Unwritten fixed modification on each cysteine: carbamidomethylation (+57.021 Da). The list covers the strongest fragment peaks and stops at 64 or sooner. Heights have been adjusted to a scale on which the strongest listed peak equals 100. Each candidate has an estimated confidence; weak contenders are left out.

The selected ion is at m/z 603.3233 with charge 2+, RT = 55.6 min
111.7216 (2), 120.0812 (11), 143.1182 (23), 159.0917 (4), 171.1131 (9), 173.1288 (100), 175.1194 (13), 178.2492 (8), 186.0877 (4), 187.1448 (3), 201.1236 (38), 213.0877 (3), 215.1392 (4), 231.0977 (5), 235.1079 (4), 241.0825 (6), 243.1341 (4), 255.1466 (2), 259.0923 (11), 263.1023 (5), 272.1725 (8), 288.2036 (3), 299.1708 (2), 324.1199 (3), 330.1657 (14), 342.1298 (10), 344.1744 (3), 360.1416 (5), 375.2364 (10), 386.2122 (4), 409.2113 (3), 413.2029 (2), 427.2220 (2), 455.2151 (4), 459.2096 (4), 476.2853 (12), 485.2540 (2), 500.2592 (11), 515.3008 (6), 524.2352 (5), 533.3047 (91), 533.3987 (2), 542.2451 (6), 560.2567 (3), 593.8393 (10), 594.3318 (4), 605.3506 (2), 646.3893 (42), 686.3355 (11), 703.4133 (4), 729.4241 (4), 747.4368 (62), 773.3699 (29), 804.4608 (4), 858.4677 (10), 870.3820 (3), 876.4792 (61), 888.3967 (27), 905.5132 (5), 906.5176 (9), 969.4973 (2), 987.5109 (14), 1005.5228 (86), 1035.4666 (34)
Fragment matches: 175.1194 is y1 | 288.2036 is y2 | 375.2364 is y3 | 476.2853 is y4 | 533.3047 is y5 | 646.3893 is y6 | 747.4368 is y7 | 876.4792 is y8 | 1005.5228 is y9 | 201.1236 is b2 | 330.1657 is b3 | 459.2096 is b4 | 560.2567 is b5 | 729.4241 is y7-H2O | 858.4677 is y8-H2O | 987.5109 is y9-H2O | 542.2451 is b5-H2O | 173.1288 is a2 | 187.1448 is int(TL-CO) | 213.0877 is int(ET-H2O) | 215.1392 is int(TL) | 231.0977 is int(ET) | 241.0825 is int(EE-H2O) | 243.1341 is int(LE) | 259.0923 is int(EE) | 342.1298 is int(EET-H2O) | 360.1416 is int(EET)
Rank 1: SLEETLGTSIR
P(correct): 99%
Chemical formula: C50H88N14O20
Calculated monoisotopic mass: 1204.6299 Da
Explained intensity: 70%
Bond coverage: 9 of 10
Neutral mass: 1204.632 Da
Likely co-fragmented peptide: AVFDSWNNPR (2+, m/z 603.29): 171.1131 is b2 | 272.1725 is y2 | 386.2122 is y3 | 500.2592 is y4 | 686.3355 is y5 | 773.3699 is y6 | 888.3967 is y7 | 1035.4666 is y8

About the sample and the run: The origin of the sample is Moorella thermoacetica ATCC 39073. Sample conditions: strain: ATCC 39073. Protease: trypsin. Mass spectrometer: Orbitrap Fusion Lumos. Fragmentation method: HCD.